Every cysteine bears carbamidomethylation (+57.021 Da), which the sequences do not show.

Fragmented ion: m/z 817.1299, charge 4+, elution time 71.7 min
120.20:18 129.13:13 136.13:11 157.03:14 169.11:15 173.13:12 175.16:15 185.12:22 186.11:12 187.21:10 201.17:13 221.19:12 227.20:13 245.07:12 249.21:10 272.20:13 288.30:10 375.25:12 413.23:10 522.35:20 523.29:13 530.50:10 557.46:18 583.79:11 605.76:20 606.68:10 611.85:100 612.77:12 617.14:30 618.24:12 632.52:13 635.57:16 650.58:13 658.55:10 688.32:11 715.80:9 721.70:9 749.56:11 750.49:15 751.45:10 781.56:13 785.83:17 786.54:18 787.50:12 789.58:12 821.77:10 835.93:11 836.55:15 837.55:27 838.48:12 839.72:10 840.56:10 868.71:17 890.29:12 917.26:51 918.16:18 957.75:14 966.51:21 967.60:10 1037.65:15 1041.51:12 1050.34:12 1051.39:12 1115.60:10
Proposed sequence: KALVLDCHYPEDEVGQEDEAESDIFSIR with an M+1 precursor [favoured]
Observed mass: 3264.490 Da (M+1 peak)
Interpreted peaks: y7 (837.55), y8 (966.51), y4 (522.35), F immonium (120.20), y5 (635.57), y6 (750.49), y9 (1037.65), y1 (175.16), b18²⁺ (1050.34), y3 (375.25), y7 M+1 (838.48), Y immonium (136.13), y2 (288.30), y8 M+1 (967.60), b12²⁺ (721.70)

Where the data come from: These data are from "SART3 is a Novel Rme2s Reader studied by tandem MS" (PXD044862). The sample is from Homo sapiens. The sample: strain: HEK293T; material: cells; extract: GFP-Trap immunoprecipitation. Proteolysis was carried out with trypsin. Spectra from Orbitrap Fusion, fragmentation method HCD. The fragment scans are low resolution (about ±0.5 m/z).